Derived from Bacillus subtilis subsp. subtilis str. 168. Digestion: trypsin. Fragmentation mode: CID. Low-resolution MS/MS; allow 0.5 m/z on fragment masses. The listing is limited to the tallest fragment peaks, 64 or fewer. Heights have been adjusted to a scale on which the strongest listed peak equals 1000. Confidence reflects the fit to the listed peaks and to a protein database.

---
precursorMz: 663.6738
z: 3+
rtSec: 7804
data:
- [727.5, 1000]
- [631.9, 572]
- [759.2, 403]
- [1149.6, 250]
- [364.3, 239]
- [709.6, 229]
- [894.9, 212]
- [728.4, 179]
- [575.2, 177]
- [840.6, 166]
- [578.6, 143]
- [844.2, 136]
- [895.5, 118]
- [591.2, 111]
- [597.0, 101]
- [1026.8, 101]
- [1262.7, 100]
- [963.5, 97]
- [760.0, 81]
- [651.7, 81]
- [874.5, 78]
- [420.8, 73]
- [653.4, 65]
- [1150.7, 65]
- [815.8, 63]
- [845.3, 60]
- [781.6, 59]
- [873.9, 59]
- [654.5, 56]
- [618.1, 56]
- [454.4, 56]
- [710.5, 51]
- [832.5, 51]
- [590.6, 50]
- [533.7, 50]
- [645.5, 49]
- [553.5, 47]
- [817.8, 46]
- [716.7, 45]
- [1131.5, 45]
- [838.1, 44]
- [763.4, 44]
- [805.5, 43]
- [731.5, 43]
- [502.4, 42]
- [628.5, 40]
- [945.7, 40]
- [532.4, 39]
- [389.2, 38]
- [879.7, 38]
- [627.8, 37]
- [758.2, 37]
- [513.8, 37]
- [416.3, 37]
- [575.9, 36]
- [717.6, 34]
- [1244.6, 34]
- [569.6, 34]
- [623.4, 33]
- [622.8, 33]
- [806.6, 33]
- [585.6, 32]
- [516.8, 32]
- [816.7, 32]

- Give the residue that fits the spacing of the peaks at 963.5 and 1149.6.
  The gap amounts to 186.1; the matching residue is tryptophan (W) at residue mass 186.1.

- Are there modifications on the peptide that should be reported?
  None.

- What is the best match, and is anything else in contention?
  ISSADSMASLWIPQLGGQK (prob. 99%)

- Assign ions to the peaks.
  {"y4": 389.2, "y5": 502.4, "y7": 727.5, "y7^2": 364.3, "y8": 840.6, "y8^2": 420.8, "y9": 1026.8, "y9^2": 513.8, "y17^2": 894.9, "b8": 763.4, "b10": 963.5, "b11": 1149.6, "b11^2": 575.2, "b12": 1262.7, "b12^2": 631.9, "b12-H2O": 1244.6, "y7+i": 728.4, "b11+i": 1150.7}

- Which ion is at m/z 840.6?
  m/z: 840.6 | Ion: y8 | Description: the last 8 residues (IPQLGGQK), charge 1+